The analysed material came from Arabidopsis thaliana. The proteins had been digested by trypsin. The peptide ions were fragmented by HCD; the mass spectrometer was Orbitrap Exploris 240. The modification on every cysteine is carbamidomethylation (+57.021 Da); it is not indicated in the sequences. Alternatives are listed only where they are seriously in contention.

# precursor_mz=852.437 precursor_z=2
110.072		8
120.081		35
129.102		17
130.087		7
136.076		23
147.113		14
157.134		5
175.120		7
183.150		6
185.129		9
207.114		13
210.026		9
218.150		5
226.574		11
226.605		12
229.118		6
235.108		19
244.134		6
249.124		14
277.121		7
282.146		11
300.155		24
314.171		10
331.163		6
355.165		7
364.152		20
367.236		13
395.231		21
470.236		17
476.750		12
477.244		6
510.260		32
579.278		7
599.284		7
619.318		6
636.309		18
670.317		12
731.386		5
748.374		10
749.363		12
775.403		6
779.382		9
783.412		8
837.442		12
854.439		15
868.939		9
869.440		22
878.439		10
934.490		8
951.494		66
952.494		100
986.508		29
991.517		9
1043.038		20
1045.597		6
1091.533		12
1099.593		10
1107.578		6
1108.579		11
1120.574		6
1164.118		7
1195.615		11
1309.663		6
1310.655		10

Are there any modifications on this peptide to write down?
Yes, this peptide carries cyclisation to pyroglutamate on the N-terminus.

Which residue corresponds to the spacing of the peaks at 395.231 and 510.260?
Spacing 115.029 -> aspartate (D), residue mass 115.027.

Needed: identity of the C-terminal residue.
K = lysine.

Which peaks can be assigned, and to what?
110.072: imm H, 129.102: y1-H2O, 130.087: y1-NH3, 147.113: y1, 282.146: b3, 300.155: int(ALD), 314.171: int(IAE), 367.236: a4, 395.231: b4, 470.236: y4, 510.260: b5, 579.278: b6-H2O, 599.284: y5, 619.318: int(PAIAEH), 636.309: b7-H2O, 670.317: y6, 779.382: b16^2+, 783.412: y7, 854.439: y8, 951.494: y9, 1107.578: y11, 1309.663: y13

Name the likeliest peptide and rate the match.
* (-17.03)-QVALDSGVPAIAEHEGK, 99%